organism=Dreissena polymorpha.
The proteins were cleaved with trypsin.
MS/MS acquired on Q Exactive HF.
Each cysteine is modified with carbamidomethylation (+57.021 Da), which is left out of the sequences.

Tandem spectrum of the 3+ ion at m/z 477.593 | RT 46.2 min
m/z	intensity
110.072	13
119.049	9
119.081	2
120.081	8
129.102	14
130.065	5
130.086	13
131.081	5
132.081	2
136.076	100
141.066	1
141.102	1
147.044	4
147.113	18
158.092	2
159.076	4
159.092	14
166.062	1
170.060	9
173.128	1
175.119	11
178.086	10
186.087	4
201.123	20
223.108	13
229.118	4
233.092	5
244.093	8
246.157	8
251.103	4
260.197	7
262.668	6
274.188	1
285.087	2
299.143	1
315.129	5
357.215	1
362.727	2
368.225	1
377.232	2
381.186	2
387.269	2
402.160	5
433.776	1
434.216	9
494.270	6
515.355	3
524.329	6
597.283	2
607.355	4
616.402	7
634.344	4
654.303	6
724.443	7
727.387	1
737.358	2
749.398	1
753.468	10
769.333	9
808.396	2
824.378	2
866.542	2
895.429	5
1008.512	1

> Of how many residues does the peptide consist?
It has 13 residues.

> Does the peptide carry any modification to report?
No, there is none to report.

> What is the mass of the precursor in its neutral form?
In daltons, 1429.757, from (m/z − 1.00728) × 3.

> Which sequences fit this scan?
{"YSANEIHTAALLK": "99%"}

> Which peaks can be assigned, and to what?
147.113 (y1 +K), 260.197 (y2 +L), 515.355 (y5 +AAL), 616.402 (y6 +T), 753.468 (y7 +H), 377.232 (y7²⁺), 866.542 (y8 +I), 433.776 (y8²⁺), 634.344 (y12²⁺), 251.103 (b2 +YS), 129.102 (y1-H2O), 130.086 (y1-NH3), 368.225 (y7-H2O²⁺), 233.092 (b2-H2O), 223.108 (a2), 131.081 (internal-SA-CO), 141.066 (internal-SA-H2O), 158.092 (internal-AN-CO), 159.076 (internal-SA), 186.087 (internal-AN), 244.093 (internal-NE), 315.129 (internal-ANE), 357.215 (internal-TAAL), 381.186 (internal-HTAA), 402.160 (internal-SANE), 110.072 (imm. H), 136.076 (imm. Y)

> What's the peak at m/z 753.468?
The ion y7 accounts for m/z 753.468: the last 7 residues (HTAALLK), charge 1+.

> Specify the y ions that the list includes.
y1, y2, y5, y6, y7, y8 and y12.